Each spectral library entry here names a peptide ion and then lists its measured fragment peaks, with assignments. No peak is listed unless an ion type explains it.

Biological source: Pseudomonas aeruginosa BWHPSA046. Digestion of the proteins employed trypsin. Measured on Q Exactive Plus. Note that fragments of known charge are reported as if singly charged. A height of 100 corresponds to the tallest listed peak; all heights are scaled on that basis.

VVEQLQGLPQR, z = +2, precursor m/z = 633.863
101.072 8 immonium Q
171.149 72 a2
175.119 20 y1
199.144 45 b2
229.118 10 internal-VE
240.097 17 internal-EQ-H2O
242.150 7 internal-QL
258.107 18 internal-EQ
328.187 10 b3
357.175 12 internal-VEQ
383.204 9 y3-NH3
400.229 96 y3
456.247 13 b4
470.262 7 internal-VEQL
513.315 10 y4
569.328 5 b5
570.335 79 y5
681.370 11 y6-NH3
698.393 100 y6
811.478 64 y7
922.502 6 y8-NH3
939.535 38 y8
1051.547 12 y9-NH3
1068.577 73 y9
ID confidence: high

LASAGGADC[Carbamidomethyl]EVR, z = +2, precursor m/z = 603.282
86.097 58 immonium L/I
131.082 17 internal-AS-CO
157.134 37 a2
159.076 14 internal-AS
175.120 34 y1
185.129 45 b2
216.097 14 internal-SAG
272.162 21 b3
274.188 18 y2
563.263 15 y4
806.344 28 y7
863.368 100 y8
934.408 31 y9
1021.432 51 y10
ID confidence: high